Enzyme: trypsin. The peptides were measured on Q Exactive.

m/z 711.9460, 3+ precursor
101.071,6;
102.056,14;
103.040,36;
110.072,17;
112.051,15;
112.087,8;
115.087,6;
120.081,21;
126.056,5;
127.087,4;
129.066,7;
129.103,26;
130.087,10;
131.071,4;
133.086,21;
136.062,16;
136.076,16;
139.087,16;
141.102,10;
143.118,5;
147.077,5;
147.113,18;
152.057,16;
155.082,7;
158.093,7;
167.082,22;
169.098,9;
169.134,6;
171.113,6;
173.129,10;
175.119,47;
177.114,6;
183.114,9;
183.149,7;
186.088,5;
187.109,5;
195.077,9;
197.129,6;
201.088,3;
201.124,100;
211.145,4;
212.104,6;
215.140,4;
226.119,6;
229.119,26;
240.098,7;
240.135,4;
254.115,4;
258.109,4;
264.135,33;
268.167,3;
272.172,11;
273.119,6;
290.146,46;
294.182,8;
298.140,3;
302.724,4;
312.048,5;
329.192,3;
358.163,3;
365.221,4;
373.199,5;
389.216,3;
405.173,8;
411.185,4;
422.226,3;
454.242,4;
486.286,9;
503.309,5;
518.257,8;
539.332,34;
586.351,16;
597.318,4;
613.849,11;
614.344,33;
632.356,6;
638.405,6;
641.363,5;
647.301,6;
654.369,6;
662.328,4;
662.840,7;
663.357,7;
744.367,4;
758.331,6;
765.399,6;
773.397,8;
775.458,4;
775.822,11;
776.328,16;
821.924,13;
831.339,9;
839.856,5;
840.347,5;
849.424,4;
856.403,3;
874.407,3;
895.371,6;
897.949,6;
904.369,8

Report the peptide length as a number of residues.
17 residues in total.

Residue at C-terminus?
R (arginine).

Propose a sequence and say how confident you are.
DLEQGFRDDS(ph)DEEIDDR (99%)

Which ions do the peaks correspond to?
175.119 -> y1, 290.146 -> y2, 405.173 -> y3, 518.257 -> y4, 647.301 -> y5, 229.119 -> b2, 358.163 -> b3, 158.093 -> y1-NH3, 273.119 -> y2-NH3, 758.331 -> y6-H2O, 775.822 -> y13-H3PO4++, 839.856 -> y14-H3PO4++, 904.369 -> y15-H3PO4++, 201.124 -> a2, 101.071 -> immonium Q, 102.056 -> immonium E, 112.087 -> immonium R-NH3, 120.081 -> immonium F, 776.328 -> y13-H3PO4++ M+1

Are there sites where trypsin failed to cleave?
1 missed, following R7.